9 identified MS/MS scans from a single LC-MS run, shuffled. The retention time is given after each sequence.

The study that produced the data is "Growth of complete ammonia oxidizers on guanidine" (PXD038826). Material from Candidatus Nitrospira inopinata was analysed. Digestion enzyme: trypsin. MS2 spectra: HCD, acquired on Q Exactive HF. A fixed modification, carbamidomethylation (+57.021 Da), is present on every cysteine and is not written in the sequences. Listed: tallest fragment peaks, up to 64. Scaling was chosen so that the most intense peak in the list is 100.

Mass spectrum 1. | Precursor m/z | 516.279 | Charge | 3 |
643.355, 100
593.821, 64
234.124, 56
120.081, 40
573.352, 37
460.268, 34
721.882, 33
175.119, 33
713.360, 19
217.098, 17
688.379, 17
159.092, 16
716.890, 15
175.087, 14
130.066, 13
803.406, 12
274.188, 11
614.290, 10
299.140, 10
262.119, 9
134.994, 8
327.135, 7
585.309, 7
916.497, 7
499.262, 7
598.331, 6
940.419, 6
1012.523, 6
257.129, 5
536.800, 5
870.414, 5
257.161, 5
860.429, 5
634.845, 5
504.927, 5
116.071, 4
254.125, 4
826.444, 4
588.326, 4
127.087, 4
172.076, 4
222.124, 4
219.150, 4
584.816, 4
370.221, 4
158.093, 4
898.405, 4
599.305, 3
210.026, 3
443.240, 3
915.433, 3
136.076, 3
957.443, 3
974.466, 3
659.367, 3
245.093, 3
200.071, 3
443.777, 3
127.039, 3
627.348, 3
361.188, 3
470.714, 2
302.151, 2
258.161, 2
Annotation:
  120.081 imm F
  158.093 y1-NH3
  159.092 imm W
  175.119 y1
  222.124 y3-NH3++
  234.124 a2
  245.093 b2-NH3
  257.161 y2-NH3
  262.119 b2
  274.188 y2
  361.188 b3
  370.221 int VNR
  443.240 y3-NH3
  460.268 y3
  499.262 int NRID
  536.800 y8++
  573.352 y4
  584.816 y9-H2O++
  585.309 y9-NH3++
  593.821 y9++
  634.845 y10-NH3++
  643.355 y10++
  688.379 y5
  716.890 y11++
  803.406 y6
  916.497 y7
  957.443 b8-NH3
  974.466 b8
Putative IDs:
* NFVNRIDDIWVR	firm, 99%
Recorded at 44.4 min

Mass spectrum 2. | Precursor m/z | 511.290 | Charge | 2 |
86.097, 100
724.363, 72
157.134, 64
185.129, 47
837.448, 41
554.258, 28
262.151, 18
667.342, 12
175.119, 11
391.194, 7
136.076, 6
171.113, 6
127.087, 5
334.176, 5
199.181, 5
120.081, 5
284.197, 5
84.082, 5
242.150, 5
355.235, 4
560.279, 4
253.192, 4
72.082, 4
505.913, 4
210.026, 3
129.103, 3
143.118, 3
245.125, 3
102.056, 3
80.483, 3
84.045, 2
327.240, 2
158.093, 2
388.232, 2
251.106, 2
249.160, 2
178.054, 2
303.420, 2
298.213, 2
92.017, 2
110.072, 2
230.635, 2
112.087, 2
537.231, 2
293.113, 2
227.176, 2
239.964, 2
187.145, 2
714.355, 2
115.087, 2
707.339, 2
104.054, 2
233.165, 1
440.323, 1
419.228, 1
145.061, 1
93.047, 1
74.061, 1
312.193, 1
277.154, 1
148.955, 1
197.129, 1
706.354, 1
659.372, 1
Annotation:
  84.045 imm E-H2O
  86.097 imm L/I
  102.056 imm E
  112.087 imm R-NH3
  136.076 imm Y
  143.118 int LG-CO
  157.134 a2
  158.093 y1-NH3
  171.113 int LG
  175.119 y1
  185.129 b2
  199.181 int LL-CO
  227.176 int LL
  245.125 y2-NH3
  249.160 int LY-CO
  262.151 y2
  277.154 int LY
  284.197 int LLG
  293.113 int YE
  298.213 b3
  327.240 a4
  334.176 y5++
  355.235 b4
  391.194 y3
  419.228 y7++
  537.231 y4-NH3
  554.258 y4
  667.342 y5
  706.354 y6-H2O
  707.339 y6-NH3
  724.363 y6
  837.448 y7
Putative IDs:
* ALLGLYESR	firm, 99%
Recorded at 35.7 min

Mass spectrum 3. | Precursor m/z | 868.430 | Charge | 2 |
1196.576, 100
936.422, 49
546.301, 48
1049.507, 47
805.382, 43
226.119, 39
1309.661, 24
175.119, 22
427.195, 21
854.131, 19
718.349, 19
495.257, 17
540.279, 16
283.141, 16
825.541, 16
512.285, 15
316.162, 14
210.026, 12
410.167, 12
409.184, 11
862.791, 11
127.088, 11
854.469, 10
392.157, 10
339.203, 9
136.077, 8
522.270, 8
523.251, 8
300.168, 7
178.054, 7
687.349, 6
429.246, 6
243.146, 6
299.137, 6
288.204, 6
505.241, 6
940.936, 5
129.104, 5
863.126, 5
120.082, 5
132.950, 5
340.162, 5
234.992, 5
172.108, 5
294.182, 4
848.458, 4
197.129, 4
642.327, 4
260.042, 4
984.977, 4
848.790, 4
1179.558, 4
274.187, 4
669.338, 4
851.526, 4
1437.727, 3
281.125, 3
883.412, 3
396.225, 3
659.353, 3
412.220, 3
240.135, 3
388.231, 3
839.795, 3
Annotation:
  120.082 imm F
  175.119 y1
  226.119 int PQ
  274.187 y2
  281.125 b4-H2O
  283.141 int GPQ
  299.137 b4
  339.203 int PQI
  340.162 int GGPQ
  388.231 y3
  396.225 int GPQI
  409.184 b5-H2O
  410.167 b5-NH3
  427.195 b5
  512.285 a6
  522.270 b6-H2O
  523.251 b6-NH3
  540.279 b6
  546.301 y5
  659.353 a7
  669.338 b7-H2O
  687.349 b7
  718.349 y7
  805.382 y8
  936.422 y9
  1049.507 y10
  1179.558 y11-NH3
  1196.576 y11
  1309.661 y12
  1437.727 y13
Putative IDs:
* SGGPQIFLMSGDGTNVR	firm, 99%
Recorded at 43.5 min

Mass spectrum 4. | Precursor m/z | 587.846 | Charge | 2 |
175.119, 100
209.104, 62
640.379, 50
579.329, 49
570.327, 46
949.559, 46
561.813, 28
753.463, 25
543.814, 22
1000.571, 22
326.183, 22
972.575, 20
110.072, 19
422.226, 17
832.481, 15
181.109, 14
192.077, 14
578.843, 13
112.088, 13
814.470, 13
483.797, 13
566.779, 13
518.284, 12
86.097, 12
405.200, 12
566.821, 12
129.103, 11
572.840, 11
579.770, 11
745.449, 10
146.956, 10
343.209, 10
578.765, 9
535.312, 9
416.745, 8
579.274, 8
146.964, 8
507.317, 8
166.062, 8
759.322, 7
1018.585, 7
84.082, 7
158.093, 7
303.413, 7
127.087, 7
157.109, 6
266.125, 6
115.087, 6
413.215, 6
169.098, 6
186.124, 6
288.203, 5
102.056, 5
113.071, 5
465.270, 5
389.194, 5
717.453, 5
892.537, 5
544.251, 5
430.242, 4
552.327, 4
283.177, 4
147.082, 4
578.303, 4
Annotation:
  86.097 imm L/I
  110.072 imm H
  112.088 imm R-NH3
  157.109 y1-H2O
  158.093 y1-NH3
  169.098 int PA
  175.119 y1
  181.109 a2
  209.104 b2
  266.125 b3
  326.183 y3-NH3
  343.209 y3
  405.200 b4-NH3
  413.215 y4-NH3
  416.745 b8++
  422.226 b4
  430.242 y4
  465.270 b9++
  483.797 y9++
  507.317 a5
  518.284 b5-NH3
  535.312 b5
  543.814 y10-NH3++
  552.327 y10++
  578.843 precursor-H2O++
  579.329 precursor-NH3++
  640.379 y6
  717.453 a7
  745.449 b7
  753.463 y7
  814.470 b8-H2O
  832.481 b8
  892.537 y8-NH3
  949.559 y9-NH3
  972.575 a10
  1000.571 b10
Putative IDs:
* AHGRIPLSPAR	firm, 99%
Recorded at 12.4 min

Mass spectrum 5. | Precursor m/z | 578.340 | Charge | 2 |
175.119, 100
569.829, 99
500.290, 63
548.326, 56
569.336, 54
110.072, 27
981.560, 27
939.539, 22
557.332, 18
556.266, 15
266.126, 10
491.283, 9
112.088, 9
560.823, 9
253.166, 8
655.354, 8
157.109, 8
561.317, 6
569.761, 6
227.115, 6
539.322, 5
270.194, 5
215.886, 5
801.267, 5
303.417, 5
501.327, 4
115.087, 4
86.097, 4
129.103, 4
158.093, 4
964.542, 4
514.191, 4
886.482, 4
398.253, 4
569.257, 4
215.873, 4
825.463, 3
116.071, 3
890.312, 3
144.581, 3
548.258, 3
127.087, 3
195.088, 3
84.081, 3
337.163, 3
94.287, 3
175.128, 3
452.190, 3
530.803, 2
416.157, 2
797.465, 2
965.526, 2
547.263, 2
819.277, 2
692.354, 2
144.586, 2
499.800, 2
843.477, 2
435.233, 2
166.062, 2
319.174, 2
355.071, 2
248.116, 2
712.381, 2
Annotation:
  86.097 imm L/I
  112.088 imm R-NH3
  157.109 y1-H2O
  158.093 y1-NH3
  175.119 y1
  253.166 b2-NH3
  270.194 b2
  319.174 b5-H2O++
  398.253 b3
  435.233 y7-NH3++
  491.283 b8++
  501.327 y4
  569.336 precursor-H2O++
  569.829 precursor-NH3++
  655.354 b5
  712.381 b6
  797.465 a7
  825.463 b7
  886.482 y7
  964.542 b8-NH3
  981.560 b8
Putative IDs:
* LRQQEGLRR	good, 95%
Recorded at 9.2 min

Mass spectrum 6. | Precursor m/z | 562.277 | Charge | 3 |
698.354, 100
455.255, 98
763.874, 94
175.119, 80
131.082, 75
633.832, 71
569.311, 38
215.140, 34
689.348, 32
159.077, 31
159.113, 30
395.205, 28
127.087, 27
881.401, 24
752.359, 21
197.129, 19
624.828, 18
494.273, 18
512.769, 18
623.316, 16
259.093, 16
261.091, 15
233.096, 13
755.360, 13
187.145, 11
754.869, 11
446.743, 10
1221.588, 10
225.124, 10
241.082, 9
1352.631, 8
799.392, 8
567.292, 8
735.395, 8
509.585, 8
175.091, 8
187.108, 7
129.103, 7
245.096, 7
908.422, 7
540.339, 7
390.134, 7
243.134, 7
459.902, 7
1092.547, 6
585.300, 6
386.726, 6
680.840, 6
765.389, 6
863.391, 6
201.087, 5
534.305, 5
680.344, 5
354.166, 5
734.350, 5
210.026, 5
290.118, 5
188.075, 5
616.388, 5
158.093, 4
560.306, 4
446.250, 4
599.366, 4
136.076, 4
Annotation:
  131.082 a2
  158.093 y1-NH3
  159.077 b2
  175.119 y1
  215.140 int EL-CO
  225.124 int EL-H2O
  233.096 int ME-CO
  241.082 int EE-H2O
  243.134 int EL
  259.093 int EE
  261.091 int ME
  290.118 b3
  386.726 y6++
  390.134 int MEE
  446.250 y7-H2O++
  446.743 y7-NH3++
  455.255 y7++
  509.585 y12+++
  512.769 y8++
  560.306 y9-H2O++
  569.311 y9++
  624.828 y10-H2O++
  633.832 y10++
  689.348 y11-H2O++
  698.354 y11++
  754.869 y12-H2O++
  755.360 y12-NH3++
  763.874 y12++
  799.392 y13++
Putative IDs:
* SAMEELDHNRIVDR	firm, 99%
Recorded at 22.3 min

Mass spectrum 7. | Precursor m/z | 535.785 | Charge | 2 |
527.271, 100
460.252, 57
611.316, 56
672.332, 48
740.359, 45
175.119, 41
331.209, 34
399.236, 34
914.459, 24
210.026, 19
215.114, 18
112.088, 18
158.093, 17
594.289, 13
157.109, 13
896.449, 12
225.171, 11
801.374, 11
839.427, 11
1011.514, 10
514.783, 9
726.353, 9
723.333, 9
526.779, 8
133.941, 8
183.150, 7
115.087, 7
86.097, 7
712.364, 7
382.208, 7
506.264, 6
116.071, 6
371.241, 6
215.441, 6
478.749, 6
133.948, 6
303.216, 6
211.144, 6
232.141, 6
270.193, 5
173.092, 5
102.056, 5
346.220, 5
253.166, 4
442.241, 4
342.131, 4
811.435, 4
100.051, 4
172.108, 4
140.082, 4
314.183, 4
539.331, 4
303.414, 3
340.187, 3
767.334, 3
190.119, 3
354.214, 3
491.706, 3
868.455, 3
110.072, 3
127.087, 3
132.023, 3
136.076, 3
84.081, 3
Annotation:
  86.097 imm L/I
  102.056 imm E
  112.088 imm R-NH3
  157.109 y1-H2O
  158.093 y1-NH3
  175.119 y1
  215.114 y2-NH3
  232.141 y2
  253.166 b2-NH3
  270.193 b2
  314.183 y3-NH3
  331.209 y3
  340.187 int LEP
  342.131 int EPD
  371.241 a3
  382.208 b3-NH3
  399.236 b3
  442.241 y4-H2O
  460.252 y4
  526.779 precursor-H2O++
  527.271 precursor-NH3++
  594.289 b5-NH3
  611.316 b5
  672.332 y6
  712.364 a6
  723.333 b6-NH3
  740.359 b6
  801.374 y7
  811.435 a7
  839.427 b7
  868.455 a8
  896.449 b8
  914.459 y8
Putative IDs:
* RLEPDEVGR	firm, 99%
Recorded at 12.8 min

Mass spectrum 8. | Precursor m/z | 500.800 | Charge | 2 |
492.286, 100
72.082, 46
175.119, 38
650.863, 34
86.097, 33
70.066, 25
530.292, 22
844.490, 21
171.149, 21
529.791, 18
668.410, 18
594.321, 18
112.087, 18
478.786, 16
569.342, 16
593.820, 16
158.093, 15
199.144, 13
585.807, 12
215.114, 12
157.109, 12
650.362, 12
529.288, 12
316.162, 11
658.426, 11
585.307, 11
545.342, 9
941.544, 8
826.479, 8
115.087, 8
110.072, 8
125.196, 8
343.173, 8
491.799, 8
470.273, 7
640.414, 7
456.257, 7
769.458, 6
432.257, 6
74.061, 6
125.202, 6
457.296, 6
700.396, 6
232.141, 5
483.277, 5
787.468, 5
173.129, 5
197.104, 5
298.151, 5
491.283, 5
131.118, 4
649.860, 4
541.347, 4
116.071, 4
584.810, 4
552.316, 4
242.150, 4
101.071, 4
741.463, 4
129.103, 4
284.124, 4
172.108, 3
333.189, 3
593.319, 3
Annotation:
  72.082 imm V
  74.061 imm T
  86.097 imm L/I
  112.087 imm R-NH3
  157.109 y1-H2O
  158.093 y1-NH3
  175.119 y1
  197.104 b2-NH3
  215.114 y2-NH3
  232.141 y2
  316.162 y3-NH3
  333.189 y3
  343.173 b3
  432.257 y4
  456.257 b4
  491.799 precursor-H2O++
  492.286 precursor-NH3++
  541.347 a5
  545.342 y5
  552.316 b5-NH3
  569.342 b5
  640.414 y6-H2O
  658.426 y6
  668.410 b6
  741.463 a7
  769.458 b7
  787.468 y7
  826.479 b8
  844.490 y8
Putative IDs:
* RGELIVTGR	firm, 99%
Recorded at 14.5 min

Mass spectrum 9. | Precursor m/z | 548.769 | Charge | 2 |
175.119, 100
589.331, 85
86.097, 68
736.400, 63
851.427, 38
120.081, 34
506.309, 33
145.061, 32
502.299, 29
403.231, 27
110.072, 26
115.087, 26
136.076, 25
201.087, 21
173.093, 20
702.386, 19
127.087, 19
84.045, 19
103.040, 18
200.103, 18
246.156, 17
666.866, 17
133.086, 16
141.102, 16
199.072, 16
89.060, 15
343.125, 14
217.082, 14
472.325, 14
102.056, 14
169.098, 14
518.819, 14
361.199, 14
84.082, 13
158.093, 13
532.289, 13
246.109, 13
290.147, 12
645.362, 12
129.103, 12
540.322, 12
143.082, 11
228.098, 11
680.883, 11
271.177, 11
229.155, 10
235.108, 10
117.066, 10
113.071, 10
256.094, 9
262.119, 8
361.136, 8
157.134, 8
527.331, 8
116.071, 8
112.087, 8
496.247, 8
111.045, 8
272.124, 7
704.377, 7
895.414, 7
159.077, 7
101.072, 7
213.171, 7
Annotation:
  86.097 imm L/I
  112.087 imm R-NH3
  117.066 a2
  120.081 imm F
  145.061 b2
  158.093 y1-NH3
  159.077 int GT
  175.119 y1
  199.072 int TD-H2O
  217.082 int TD
  228.098 b3-H2O
  235.108 int FS
  246.109 b3
  290.147 y2
  343.125 b4-H2O
  361.136 b4
  403.231 y3
  496.247 y9-H2O++
  502.299 y4
  589.331 y5
  736.400 y6
  851.427 y7
Putative IDs:
* SGTDFSVLDR	firm, 99%
Recorded at 31.9 min